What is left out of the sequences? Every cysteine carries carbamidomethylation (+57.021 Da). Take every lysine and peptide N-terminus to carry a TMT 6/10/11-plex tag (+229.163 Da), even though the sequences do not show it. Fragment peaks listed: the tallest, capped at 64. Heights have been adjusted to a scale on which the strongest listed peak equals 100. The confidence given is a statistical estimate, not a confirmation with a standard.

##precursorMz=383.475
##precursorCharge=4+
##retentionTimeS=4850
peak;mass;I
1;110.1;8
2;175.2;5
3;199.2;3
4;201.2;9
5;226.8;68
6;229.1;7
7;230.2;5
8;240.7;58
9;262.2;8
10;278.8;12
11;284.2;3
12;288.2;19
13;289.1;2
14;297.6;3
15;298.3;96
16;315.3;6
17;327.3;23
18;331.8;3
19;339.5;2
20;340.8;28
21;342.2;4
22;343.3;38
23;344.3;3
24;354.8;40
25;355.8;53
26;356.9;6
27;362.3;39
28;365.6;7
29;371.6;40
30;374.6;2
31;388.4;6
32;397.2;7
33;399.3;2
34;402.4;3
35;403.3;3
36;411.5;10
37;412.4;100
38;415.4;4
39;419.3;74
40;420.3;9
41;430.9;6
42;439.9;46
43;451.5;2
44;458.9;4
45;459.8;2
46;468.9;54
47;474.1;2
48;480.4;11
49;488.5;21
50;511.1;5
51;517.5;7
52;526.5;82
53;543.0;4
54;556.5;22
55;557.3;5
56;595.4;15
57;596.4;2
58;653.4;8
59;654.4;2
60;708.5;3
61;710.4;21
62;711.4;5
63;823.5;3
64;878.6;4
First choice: LHDLLGPHMLR, high
Mods: only the fixed ones | Neutral mass: 1529.871 Da
Fragment annotation: 110.1 -> imm H, 175.2 -> y1, 240.7 -> b2++, 278.8 -> y4++, 288.2 -> y2, 298.3 -> b3++, 315.3 -> a1, 327.3 -> y5++, 343.3 -> b1, 354.8 -> b4++, 355.8 -> y6++, 371.6 -> b8+++, 411.5 -> b5++, 412.4 -> y7++, 419.3 -> y3, 420.3 -> y3 13C, 439.9 -> b6++, 468.9 -> y8++, 480.4 -> b2, 488.5 -> b7++, 526.5 -> y9++, 556.5 -> y4, 557.3 -> y4 13C, 595.4 -> b3, 596.4 -> b3 13C, 653.4 -> y5, 654.4 -> y5 13C, 708.5 -> b4, 710.4 -> y6, 711.4 -> y6 13C, 823.5 -> y7, 878.6 -> b6

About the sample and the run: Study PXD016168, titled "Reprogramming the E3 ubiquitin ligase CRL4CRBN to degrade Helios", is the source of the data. The sample was prepared from Homo sapiens. Conditions of this sample: run type: fraction series; strain: Jurkat; material: cells; health: T-cell acute lymphoblastic leukemia cell line; time: 4 hours; tmt channels: vehicle (DMSO) x3, ALV1 1 µM, ALV2 1 µM; fraction: 17. The peptides come from proteins digested with trypsin. Acquired on Orbitrap Fusion Lumos with CID. Low-resolution MS/MS; allow 0.5 m/z on fragment masses.